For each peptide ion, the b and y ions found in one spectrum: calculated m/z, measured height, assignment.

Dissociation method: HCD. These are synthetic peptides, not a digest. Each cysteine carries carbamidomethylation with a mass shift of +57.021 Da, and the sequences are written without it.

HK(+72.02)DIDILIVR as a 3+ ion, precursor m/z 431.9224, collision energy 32
- 169.595  1 b2++
- 175.119  439 y1+
- 194.139  16 y3++
- 227.108  19 b3++
- 250.681  37 y4++
- 274.187  260 y2+
- 283.650  12 b4++
- 307.223  5 y5++
- 338.182  191 b2+
- 341.164  35 b5++
- 387.271  999 y3+
- 397.706  6 b6++
- 453.209  130 b3+
- 500.355  662 y4+
- 566.293  148 b4+
- 613.440  122 y5+
- 681.320  841 b5+
- 728.466  28 y6+
- 794.404  407 b6+
- 907.488  59 b7+
- 1020.572  1 b8+

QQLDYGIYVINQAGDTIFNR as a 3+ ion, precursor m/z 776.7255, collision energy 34
- 175.119  999 y1+
- 289.162  113 y2+
- 370.208  96 b3+
- 436.230  270 y3+
- 648.299  165 b5+
- 650.362  405 y5+
- 705.320  154 b6+
- 765.389  167 y6+
- 818.404  345 b7+
- 822.410  919 y7+
- 893.448  836 y8+
- 981.468  327 b8+
- 1021.506  194 y9+
- 1080.536  159 b9+
- 1135.549  639 y10+
- 1248.633  260 y11+

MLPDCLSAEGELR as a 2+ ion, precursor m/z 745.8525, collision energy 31
- 175.119  324 y1+
- 245.132  114 b2+
- 288.203  174 y2+
- 474.267  130 y4+
- 517.750  57 y9++
- 603.310  101 y5+
- 623.790  177 y11++
- 674.347  201 y6+
- 680.332  999 y12++
- 761.379  144 y7+
- 1034.494  112 y9+
- 1149.521  170 y10+
- 1246.573  71 y11+

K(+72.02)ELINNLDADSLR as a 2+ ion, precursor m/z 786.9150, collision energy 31
- 175.119  581 y1+
- 288.203  84 y2+
- 330.166  986 b2+
- 375.235  177 y3+
- 395.209  18 y7++
- 443.250  788 b3+
- 490.262  36 y4+
- 556.334  79 b4+
- 561.299  308 y5+
- 565.794  15 y10++
- 670.377  23 b5+
- 676.326  307 y6+
- 784.420  17 b6+
- 789.410  478 y7+
- 903.453  394 y8+
- 1017.496  999 y9+
- 1130.580  628 y10+
- 1243.664  312 y11+
- 1372.707  146 y12+

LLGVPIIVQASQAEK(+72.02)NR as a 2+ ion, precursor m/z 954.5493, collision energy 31
- 175.119  612 y1+
- 227.175  618 b2+
- 284.197  805 b3+
- 289.162  85 y2+
- 383.265  47 b4+
- 480.318  35 b5+
- 489.278  119 y3+
- 593.402  79 b6+
- 618.321  92 y4+
- 689.358  159 y5+
- 706.486  44 b7+
- 763.420  98 y13++
- 904.448  507 y7+
- 975.485  509 y8+
- 1103.544  454 y9+
- 1202.612  253 y10+
- 1315.696  342 y11+
- 1428.781  84 y12+
- 1525.833  999 y13+

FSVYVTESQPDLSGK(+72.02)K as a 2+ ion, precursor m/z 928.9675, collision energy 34
- 147.113  86 y1+
- 235.108  179 b2+
- 334.176  226 b3+
- 347.229  96 y2+
- 404.250  187 y3+
- 491.282  306 y4+
- 497.239  121 b4+
- 596.308  17 b5+
- 604.366  282 y5+
- 719.393  33 y6+
- 816.446  999 y7+
- 826.398  21 b7+
- 944.505  77 y8+
- 1031.537  411 y9+
- 1160.579  177 y10+
- 1261.627  544 y11+
- 1360.695  200 y12+
- 1523.759  88 y13+

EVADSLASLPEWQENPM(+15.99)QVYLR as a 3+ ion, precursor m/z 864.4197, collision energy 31
- 175.119  871 y1+
- 229.118  404 b2+
- 288.203  322 y2+
- 300.155  191 b3+
- 415.182  193 b4+
- 451.266  939 y3+
- 461.744  717 y7++
- 502.214  117 b5+
- 550.335  361 y4+
- 615.298  186 b6+
- 647.316  44 y10++
- 678.393  343 y5+
- 686.336  182 b7+
- 740.356  88 y11++
- 773.368  31 b8+
- 825.429  153 y6+
- 853.404  461 y13++
- 886.452  188 b9+
- 909.946  114 y14++
- 922.482  999 y7+
- 953.462  68 y15++
- 983.504  228 b10+
- 988.980  80 y16++
- 1036.524  427 y8+
- 1045.522  21 y17++
- 1112.547  32 b11+
- 1165.567  527 y9+
- 1231.605  14 y21++
- 1293.626  251 y10+
- 1426.685  59 b13+
- 1479.705  69 y11+
- 1608.748  25 y12+
- 1705.800  22 y13+